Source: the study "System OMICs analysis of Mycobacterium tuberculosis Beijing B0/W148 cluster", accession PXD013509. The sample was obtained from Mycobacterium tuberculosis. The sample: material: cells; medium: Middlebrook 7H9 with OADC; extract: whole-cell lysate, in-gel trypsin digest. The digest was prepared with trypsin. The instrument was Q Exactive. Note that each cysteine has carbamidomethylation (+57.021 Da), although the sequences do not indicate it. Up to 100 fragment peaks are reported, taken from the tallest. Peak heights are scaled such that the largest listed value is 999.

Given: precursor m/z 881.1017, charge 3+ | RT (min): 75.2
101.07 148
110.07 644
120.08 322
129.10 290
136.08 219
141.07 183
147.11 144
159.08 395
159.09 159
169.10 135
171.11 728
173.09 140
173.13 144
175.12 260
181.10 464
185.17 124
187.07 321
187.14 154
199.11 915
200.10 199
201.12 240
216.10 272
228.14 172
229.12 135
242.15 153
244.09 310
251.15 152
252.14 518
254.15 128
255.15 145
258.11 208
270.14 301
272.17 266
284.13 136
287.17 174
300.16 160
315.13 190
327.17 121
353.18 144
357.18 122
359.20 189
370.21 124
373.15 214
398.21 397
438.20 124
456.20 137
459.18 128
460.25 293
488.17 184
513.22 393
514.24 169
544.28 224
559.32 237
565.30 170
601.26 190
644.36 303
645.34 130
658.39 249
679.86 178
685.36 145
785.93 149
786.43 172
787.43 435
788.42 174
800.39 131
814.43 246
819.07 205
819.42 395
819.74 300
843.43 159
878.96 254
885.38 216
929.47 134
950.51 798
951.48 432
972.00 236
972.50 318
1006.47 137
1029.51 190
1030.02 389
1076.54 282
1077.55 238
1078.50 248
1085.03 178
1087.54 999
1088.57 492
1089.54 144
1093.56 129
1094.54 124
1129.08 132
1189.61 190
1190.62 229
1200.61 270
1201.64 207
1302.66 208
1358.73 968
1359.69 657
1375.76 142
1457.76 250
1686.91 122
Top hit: GEPTAQDWADLVGTIHYEVVTSPR
Match confidence: secure, 99%
Monoisotopic mass: 2640.2820 Da
Precursor mass error: +0.5 ppm
Share of listed intensity explained: 43%
Protein match: Alanine racemase (alr, P9WQA9)
Residues: 348-371
Protein's organism: Mycobacterium tuberculosis
Precursor neutral mass: 2640.283 Da
Fragment assignments:
175.12	y1
272.17	y2
359.20	y3
460.25	y4
559.32	y5
658.39	y6
787.43	y7
950.51	y8
1087.54	y9
544.28	y9^2+
1358.73	y12
679.86	y12^2+
1457.76	y13
785.93	y14^2+
878.96	y16^2+
972.00	y17^2+
1029.51	y18^2+
1093.56	y19^2+
1129.08	y20^2+
187.07	b2
284.13	b3
456.20	b5
885.38	b8
255.15	y2-NH3
1085.03	y19-NH3^2+
438.20	b5-H2O
159.08	a2
252.14	int(PTA-H2O)
270.14	int(PTA)
315.13	int(AQD)
101.07	Q immonium
110.07	H immonium
136.08	Y immonium
159.09	W immonium
786.43	y14^2+ iso1
972.50	y17^2+ iso1
1030.02	y18^2+ iso1